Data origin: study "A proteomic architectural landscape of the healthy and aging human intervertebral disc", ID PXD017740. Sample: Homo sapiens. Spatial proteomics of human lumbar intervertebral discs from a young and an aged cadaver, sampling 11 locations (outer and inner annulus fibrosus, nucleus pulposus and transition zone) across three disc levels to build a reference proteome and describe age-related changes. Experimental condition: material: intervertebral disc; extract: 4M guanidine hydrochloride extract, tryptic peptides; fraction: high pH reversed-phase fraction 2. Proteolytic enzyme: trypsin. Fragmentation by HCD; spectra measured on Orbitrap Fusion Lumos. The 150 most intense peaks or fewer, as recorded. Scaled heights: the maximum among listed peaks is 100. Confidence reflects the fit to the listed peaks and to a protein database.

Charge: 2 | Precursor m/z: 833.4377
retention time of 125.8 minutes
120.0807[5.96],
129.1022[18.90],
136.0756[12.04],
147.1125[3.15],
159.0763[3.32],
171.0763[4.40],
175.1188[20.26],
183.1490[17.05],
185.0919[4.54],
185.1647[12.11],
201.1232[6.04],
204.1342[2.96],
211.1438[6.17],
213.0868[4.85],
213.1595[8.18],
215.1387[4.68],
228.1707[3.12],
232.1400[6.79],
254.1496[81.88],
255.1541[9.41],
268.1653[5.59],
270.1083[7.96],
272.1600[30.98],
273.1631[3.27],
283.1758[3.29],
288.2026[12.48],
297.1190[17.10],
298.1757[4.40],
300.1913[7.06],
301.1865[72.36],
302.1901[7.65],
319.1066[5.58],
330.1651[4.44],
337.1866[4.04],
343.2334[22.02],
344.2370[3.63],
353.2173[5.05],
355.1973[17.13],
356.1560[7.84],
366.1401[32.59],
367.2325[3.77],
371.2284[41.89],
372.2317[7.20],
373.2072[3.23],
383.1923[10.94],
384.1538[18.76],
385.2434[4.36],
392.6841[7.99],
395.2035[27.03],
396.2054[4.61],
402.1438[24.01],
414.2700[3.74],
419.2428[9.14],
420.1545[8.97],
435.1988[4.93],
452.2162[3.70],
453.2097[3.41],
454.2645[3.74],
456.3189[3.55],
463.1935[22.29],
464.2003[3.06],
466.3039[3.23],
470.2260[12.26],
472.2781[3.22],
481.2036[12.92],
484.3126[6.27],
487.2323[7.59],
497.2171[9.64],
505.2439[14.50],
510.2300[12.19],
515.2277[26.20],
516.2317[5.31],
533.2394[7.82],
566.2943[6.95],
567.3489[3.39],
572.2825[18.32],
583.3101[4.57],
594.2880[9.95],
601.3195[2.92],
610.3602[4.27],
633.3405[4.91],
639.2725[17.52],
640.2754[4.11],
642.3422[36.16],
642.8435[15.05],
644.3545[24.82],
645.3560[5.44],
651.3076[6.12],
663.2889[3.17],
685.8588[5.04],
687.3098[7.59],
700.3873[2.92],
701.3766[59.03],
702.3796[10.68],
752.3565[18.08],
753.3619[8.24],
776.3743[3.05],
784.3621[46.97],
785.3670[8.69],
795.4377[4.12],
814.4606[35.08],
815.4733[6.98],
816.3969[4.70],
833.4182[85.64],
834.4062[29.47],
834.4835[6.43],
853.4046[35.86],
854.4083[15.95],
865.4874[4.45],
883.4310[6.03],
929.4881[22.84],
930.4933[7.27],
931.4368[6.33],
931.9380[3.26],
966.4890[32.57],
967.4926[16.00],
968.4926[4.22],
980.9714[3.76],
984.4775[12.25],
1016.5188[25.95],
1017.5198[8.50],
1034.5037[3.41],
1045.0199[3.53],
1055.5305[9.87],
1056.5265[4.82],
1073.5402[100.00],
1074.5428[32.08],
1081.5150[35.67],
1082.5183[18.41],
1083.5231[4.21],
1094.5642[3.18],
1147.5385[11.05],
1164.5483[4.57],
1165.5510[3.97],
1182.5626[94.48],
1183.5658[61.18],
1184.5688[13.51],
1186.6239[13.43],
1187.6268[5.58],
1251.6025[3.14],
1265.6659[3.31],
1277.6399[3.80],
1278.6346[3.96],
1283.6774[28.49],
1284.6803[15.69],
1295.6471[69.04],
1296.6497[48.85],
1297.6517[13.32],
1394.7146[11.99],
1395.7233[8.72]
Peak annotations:
- 1182.5626: y10
- 254.1496: b3-H2O
- 1295.6471: y11
- 1183.5658: y10 M+1
- 1296.6497: y11 M+1
- 371.2284: b4
- 853.4046: y7
- 1081.5150: y9
- 966.4890: y8
- 272.1600: b3
- 395.2035: y3
- 343.2334: a4
- 175.1188: y1
- 1082.5183: y9 M+1
- 752.3565: y6
- 639.2725: y5
- 967.4926: y8 M+1
- 854.4083: y7 M+1
- 1184.5688: y10 M+2
- 1297.6517: y11 M+2
- 510.2300: y4
- 136.0756: imm. Y
- 1394.7146: y12
- 255.1541: b3-H2O M+1
- 1395.7233: y12 M+1
- 753.3619: y6 M+1
- 372.2317: b4 M+1
- 300.1913: int(SLV)
- 232.1400: y2
- 484.3126: b5
- 353.2173: b4-H2O
- 396.2054: y3 M+1
- 1164.5483: y10-H2O
- 330.1651: int(ITD)
- 968.4926: y8 M+2
- 1083.5231: y9 M+2
- 640.2754: y5 M+1
- 1165.5510: y10-H2O M+1
- 1278.6346: y11-H2O M+1
- 1277.6399: y11-H2O
- 344.2370: a4 M+1
- 456.3189: a5
- 567.3489: b6-H2O
- 159.0763: b2
- 273.1631: b3 M+1
- 466.3039: b5-H2O
- 700.3873: b7
Top candidate: ASLVITDLTLEDYGR
Posterior probability: 0.99
Other contenders: none found
Molecular formula: C73H120N18O26
Calculated mass: 1664.8621 Da
Explained intensity: 40%
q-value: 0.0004
Source protein: Hyaluronan and proteoglycan link protein 1 (HAPLN1, P10915)
Protein positions: 122-136
Precursor neutral mass: 1664.861 Da